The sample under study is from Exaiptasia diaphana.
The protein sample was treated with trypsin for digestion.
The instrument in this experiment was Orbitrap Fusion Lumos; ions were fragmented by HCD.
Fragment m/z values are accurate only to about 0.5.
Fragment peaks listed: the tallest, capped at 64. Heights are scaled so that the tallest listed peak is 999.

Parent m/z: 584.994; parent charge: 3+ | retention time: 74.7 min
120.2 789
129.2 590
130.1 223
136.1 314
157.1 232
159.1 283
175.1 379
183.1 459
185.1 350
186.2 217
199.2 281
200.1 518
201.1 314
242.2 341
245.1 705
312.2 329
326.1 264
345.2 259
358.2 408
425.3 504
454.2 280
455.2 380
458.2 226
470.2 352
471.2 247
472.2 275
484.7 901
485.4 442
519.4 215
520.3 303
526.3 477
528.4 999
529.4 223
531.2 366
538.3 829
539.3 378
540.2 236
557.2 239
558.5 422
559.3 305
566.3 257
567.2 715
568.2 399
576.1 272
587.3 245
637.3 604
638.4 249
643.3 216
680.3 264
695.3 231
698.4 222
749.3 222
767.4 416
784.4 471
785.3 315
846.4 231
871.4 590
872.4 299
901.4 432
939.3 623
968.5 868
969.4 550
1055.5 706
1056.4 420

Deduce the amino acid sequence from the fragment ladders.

A neutral mass of 1751.960 Da follows from the precursor at m/z 584.994 with charge 3+.

Series: y; read from: C-terminus; start: water plus a proton (19.018):
y1 175.1: +156.1 = R
y2 312.2: +137.1 = H
y3 425.3: +113.1 = L/I
y4 538.3: +113.0 = L/I
y5 637.3: +99.0 = V
y6 784.4: +147.1 = F
y7 871.4: +87.0 = S
y8 968.5: +97.1 = P
y9 1055.5: +87.0 = S
Remainder from the last y ion to MH+: 697.5 = a gap that this step does not resolve

Here is the b series, read from the N-terminus and starting from a proton (1.007):
b? 472.2: +471.2 = a gap that this step does not resolve
b? 698.4: +226.2 = maybe E + P, or L/I + L/I; order not shown

Result: <gap 471.2><gap 226.2>SPSFVLLHR, incomplete where a mass is shown. Each L may be isoleucine.

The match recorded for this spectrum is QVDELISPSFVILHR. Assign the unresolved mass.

471.2 Da is QVDE, whose residues add up to 471.197.
226.2 Da is LI, whose residues add up to 226.168.
The peptide's calculated mass is 1751.957 Da.

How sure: 0.99
Assignments: immonium F = 120.2, y1 = 175.1, a2 = 200.1, y2 = 312.2, b3-NH3 = 326.1, y3 = 425.3, b4-H2O = 454.2, b4 = 472.2, y8++ = 484.7, b9++ = 485.4, y9-H2O++ = 519.4, y9++ = 528.4, y4 = 538.3, y4 iso1 = 539.3, a5 = 557.2, b10++ = 558.5, b5-H2O = 567.2, y5 = 637.3, y5 iso1 = 638.4, b6-H2O = 680.3, b6 = 698.4, y6 = 784.4, y7 = 871.4, y7 iso1 = 872.4, y8 = 968.5, y9 = 1055.5, y9 iso1 = 1056.4